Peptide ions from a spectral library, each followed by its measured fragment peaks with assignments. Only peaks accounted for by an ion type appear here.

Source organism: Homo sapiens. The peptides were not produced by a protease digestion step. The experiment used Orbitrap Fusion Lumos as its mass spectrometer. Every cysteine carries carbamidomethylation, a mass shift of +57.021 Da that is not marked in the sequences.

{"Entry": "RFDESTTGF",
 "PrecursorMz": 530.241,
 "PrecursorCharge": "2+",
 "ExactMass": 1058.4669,
 "ions": [
  {"productMz": 120.081, "h": 33, "label": "imm(F)"},
  {"productMz": 131.081, "h": 2, "label": "int. TG-CO"},
  {"productMz": 159.076, "h": 9, "label": "int. TG"},
  {"productMz": 166.086, "h": 57, "label": "y1"},
  {"productMz": 223.107, "h": 58, "label": "y2"},
  {"productMz": 324.154, "h": 13, "label": "y3"},
  {"productMz": 359.661, "h": 2, "label": "b6-H2O^2"},
  {"productMz": 419.203, "h": 10, "label": "b3"},
  {"productMz": 438.694, "h": 2, "label": "b8-H2O^2"},
  {"productMz": 548.245, "h": 14, "label": "b4"},
  {"productMz": 617.267, "h": 5, "label": "b5-H2O"},
  {"productMz": 635.277, "h": 20, "label": "b5"},
  {"productMz": 708.327, "h": 13, "label": "a6"},
  {"productMz": 718.315, "h": 22, "label": "b6-H2O"},
  {"productMz": 736.325, "h": 48, "label": "b6"},
  {"productMz": 809.377, "h": 29, "label": "a7"},
  {"productMz": 819.363, "h": 34, "label": "b7-H2O"},
  {"productMz": 837.372, "h": 79, "label": "b7"},
  {"productMz": 866.398, "h": 12, "label": "a8"},
  {"productMz": 876.384, "h": 5, "label": "b8-H2O"},
  {"productMz": 894.394, "h": 100, "label": "b8"}
]}
Reliability: confident

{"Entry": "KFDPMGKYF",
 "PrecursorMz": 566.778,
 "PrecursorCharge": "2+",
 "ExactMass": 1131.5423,
 "ions": [
  {"productMz": 120.081, "h": 8, "label": "imm(F)"},
  {"productMz": 136.076, "h": 21, "label": "imm(Y)"},
  {"productMz": 166.086, "h": 6, "label": "y1"},
  {"productMz": 276.171, "h": 4, "label": "b2"},
  {"productMz": 329.149, "h": 16, "label": "y2"},
  {"productMz": 391.197, "h": 28, "label": "b3"},
  {"productMz": 414.216, "h": 18, "label": "int. PMGK"},
  {"productMz": 475.233, "h": 10, "label": "b8-H2O^2"},
  {"productMz": 514.265, "h": 6, "label": "y4"},
  {"productMz": 558.265, "h": 9, "label": "parent-NH3^2"},
  {"productMz": 577.281, "h": 8, "label": "int. PMGKY"},
  {"productMz": 619.288, "h": 5, "label": "b5"},
  {"productMz": 676.311, "h": 7, "label": "b6"},
  {"productMz": 742.356, "h": 40, "label": "y6"},
  {"productMz": 804.406, "h": 38, "label": "b7"},
  {"productMz": 839.372, "h": 6, "label": "y7-H2O"},
  {"productMz": 857.381, "h": 12, "label": "y7"},
  {"productMz": 939.474, "h": 18, "label": "a8"},
  {"productMz": 967.467, "h": 23, "label": "b8"},
  {"productMz": 1004.455, "h": 18, "label": "y8"},
  {"productMz": 1132.544, "h": 100, "label": "parent"}
]}
Reliability: confident

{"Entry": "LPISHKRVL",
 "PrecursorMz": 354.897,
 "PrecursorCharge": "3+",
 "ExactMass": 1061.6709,
 "ions": [
  {"productMz": 110.071, "h": 2, "label": "imm(H)"},
  {"productMz": 112.087, "h": 1, "label": "imm(R-NH3)"},
  {"productMz": 132.102, "h": 2, "label": "y1"},
  {"productMz": 183.149, "h": 28, "label": "a2"},
  {"productMz": 197.103, "h": 2, "label": "int. SH-CO"},
  {"productMz": 211.144, "h": 6, "label": "b2"},
  {"productMz": 225.097, "h": 4, "label": "int. SH"},
  {"productMz": 298.175, "h": 3, "label": "int. PIS"},
  {"productMz": 326.715, "h": 10, "label": "y5^2"},
  {"productMz": 387.270, "h": 15, "label": "y3"},
  {"productMz": 417.768, "h": 2, "label": "y7-H2O^2"},
  {"productMz": 498.339, "h": 1, "label": "y4-NH3"},
  {"productMz": 509.292, "h": 2, "label": "int. SHKR"},
  {"productMz": 515.365, "h": 15, "label": "y4"},
  {"productMz": 652.425, "h": 11, "label": "y5"},
  {"productMz": 721.444, "h": 3, "label": "y6-H2O"},
  {"productMz": 722.426, "h": 2, "label": "y6-NH3"},
  {"productMz": 739.456, "h": 100, "label": "y6"},
  {"productMz": 852.540, "h": 40, "label": "y7"},
  {"productMz": 949.591, "h": 52, "label": "y8"}
]}
Reliability: confident

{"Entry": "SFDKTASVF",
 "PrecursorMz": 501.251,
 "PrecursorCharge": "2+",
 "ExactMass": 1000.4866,
 "ions": [
  {"productMz": 120.081, "h": 70, "label": "imm(F)"},
  {"productMz": 166.086, "h": 100, "label": "y1"},
  {"productMz": 207.113, "h": 54, "label": "a2"},
  {"productMz": 235.107, "h": 12, "label": "b2"},
  {"productMz": 244.129, "h": 6, "label": "int. DK"},
  {"productMz": 265.154, "h": 11, "label": "y2"},
  {"productMz": 350.133, "h": 6, "label": "b3"},
  {"productMz": 478.230, "h": 7, "label": "b4"},
  {"productMz": 579.277, "h": 7, "label": "b5"},
  {"productMz": 632.300, "h": 8, "label": "b6-H2O"},
  {"productMz": 650.313, "h": 11, "label": "b6"},
  {"productMz": 719.335, "h": 41, "label": "b7-H2O"},
  {"productMz": 737.345, "h": 45, "label": "b7"},
  {"productMz": 767.393, "h": 36, "label": "y7"},
  {"productMz": 818.404, "h": 26, "label": "b8-H2O"},
  {"productMz": 836.416, "h": 32, "label": "b8"}
]}
Reliability: confident